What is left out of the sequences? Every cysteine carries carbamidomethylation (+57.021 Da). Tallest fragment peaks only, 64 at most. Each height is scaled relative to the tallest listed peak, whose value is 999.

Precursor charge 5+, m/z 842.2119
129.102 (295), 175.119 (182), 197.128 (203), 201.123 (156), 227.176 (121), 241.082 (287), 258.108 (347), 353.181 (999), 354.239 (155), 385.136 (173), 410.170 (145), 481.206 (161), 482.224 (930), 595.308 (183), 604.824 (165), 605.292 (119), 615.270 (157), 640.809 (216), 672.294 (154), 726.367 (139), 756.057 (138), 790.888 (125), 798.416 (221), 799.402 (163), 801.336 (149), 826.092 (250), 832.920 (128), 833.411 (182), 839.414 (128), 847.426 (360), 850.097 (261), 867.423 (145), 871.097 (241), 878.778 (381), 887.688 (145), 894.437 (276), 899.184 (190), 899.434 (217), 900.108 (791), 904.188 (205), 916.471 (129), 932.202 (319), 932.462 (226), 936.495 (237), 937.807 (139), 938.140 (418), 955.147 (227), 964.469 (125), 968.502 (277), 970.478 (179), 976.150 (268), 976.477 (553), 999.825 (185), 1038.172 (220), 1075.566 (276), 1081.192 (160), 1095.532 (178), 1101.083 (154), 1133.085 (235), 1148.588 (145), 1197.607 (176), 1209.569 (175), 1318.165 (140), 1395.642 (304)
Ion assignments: 175.12 [y_1 +R], 604.82 [y_10^2], 726.37 [y_12^2 +NE], 790.89 [y_13^2 +E], 847.43 [y_14^2 +L], 968.50 [y_16^2 +NK], 1075.57 [y_18^2 +TI], 1133.09 [y_19^2 +D], 798.42 [y_20^3 +Q], 932.46 [y_24^3], 1038.17 [b_27^3], 936.50 [y_16-64^2], 1101.08 [y_19-64^2], 353.18 [b_3-17], 482.22 [b_4-17], 595.31 [b_5-17], 1095.53 [b_9-17], 1209.57 [b_10-17], 605.29 [b_10-17^2], 640.81 [b_11-17^2], 1395.64 [b_12-17], 833.41 [b_15-18^2]
Sequence: QLQELEDKQNADISAMQDTINKLENELRTTKSEM[Oxidation]AR
Conf.: probable
Not ruled out: nothing close
PTMs: oxidation on M34
Matched intensity: 40%
Organism: Homo sapiens

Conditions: Species of origin: Homo sapiens. Recorded for this sample: clinical group: histologically normal; time: adult; material: frontal cortex; extract: basic reversed-phase peptide fractionation; method: basic reversed-phase fractionation, LTQ Orbitrap Elite; fraction: 02. Enzyme used for proteolysis: trypsin. The technique used to fragment the peptides was HCD.